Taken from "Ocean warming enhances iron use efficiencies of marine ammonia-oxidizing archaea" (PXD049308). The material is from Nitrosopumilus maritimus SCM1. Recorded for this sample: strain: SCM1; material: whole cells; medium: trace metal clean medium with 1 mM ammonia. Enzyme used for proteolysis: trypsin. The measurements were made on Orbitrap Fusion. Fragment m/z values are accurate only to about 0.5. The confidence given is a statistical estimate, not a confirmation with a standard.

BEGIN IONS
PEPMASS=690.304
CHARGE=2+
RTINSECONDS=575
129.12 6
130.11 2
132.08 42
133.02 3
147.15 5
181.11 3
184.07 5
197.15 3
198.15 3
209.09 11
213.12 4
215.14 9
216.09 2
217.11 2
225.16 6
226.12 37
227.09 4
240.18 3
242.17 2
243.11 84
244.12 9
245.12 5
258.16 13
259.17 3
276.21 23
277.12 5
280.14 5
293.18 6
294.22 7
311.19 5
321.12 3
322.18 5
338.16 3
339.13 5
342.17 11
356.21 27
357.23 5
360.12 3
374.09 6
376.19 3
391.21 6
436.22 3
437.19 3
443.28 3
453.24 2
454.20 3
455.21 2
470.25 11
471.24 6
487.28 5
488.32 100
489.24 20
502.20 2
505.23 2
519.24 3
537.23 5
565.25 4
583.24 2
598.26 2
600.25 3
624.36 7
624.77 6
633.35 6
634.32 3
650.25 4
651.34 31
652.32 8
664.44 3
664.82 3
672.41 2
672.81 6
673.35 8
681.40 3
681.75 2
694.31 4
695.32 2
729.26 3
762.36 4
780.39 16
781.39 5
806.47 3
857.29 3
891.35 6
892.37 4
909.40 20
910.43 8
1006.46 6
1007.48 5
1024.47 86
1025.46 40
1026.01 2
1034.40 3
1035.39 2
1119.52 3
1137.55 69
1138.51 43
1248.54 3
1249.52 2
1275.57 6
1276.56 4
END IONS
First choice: NQIDEEYPDEK (high, 99%)
Theoretical neutral mass: 1378.5889 Da
Intensity explained: 71%
Bond coverage: 9 of 10
From protein: Uncharacterized protein (Nmar_1723, A9A2U2)
Position in protein: 86-96
Assigned peaks:
m/z 129.12: y1-H2O
m/z 147.15: y1
m/z 215.14: a2
m/z 225.16: b2-H2O
m/z 226.12: b2-NH3
m/z 243.11: b2
m/z 258.16: y2-H2O
m/z 276.21: y2
m/z 338.16: b3-H2O
m/z 339.13: b3-NH3
m/z 356.21: b3
m/z 357.23: b3 iso1
m/z 391.21: y3
m/z 443.28: a4
m/z 453.24: b4-H2O
m/z 454.20: b4-NH3
m/z 470.25: y4-H2O
m/z 488.32: y4
m/z 489.24: y4 iso1
m/z 583.24: b5-NH3
m/z 600.25: b5
m/z 651.34: y5
m/z 652.32: y5 iso1
m/z 729.26: b6
m/z 762.36: y6-H2O
m/z 780.39: y6
m/z 781.39: y6 iso1
m/z 891.35: y7-H2O
m/z 909.40: y7
m/z 910.43: y7 iso1
m/z 1006.46: y8-H2O
m/z 1024.47: y8
m/z 1025.46: y8 iso1
m/z 1119.52: y9-H2O
m/z 1137.55: y9
m/z 1138.51: y9 iso1
m/z 1248.54: y10-NH3
m/z 1249.52: y10-NH3 iso1